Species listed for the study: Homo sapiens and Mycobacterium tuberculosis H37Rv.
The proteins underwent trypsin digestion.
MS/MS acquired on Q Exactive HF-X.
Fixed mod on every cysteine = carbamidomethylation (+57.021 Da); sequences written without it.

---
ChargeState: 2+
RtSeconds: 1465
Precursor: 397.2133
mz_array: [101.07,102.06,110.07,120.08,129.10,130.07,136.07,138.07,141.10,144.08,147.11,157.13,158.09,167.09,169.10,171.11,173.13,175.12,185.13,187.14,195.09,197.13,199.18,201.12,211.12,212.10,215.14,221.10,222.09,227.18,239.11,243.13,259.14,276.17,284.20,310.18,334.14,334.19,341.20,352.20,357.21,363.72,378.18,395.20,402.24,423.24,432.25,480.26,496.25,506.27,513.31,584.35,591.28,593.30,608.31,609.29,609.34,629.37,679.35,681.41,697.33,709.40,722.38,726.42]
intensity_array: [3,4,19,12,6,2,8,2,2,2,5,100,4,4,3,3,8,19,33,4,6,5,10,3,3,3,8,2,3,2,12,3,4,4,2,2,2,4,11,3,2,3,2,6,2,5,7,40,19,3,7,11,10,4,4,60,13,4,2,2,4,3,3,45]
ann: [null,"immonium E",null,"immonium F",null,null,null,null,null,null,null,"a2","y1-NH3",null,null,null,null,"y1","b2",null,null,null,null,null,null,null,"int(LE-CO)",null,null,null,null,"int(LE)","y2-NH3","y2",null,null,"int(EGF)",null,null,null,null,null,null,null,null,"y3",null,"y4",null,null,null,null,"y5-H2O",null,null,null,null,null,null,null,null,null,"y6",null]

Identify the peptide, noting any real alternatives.
#1 ALEGFTR (0.99)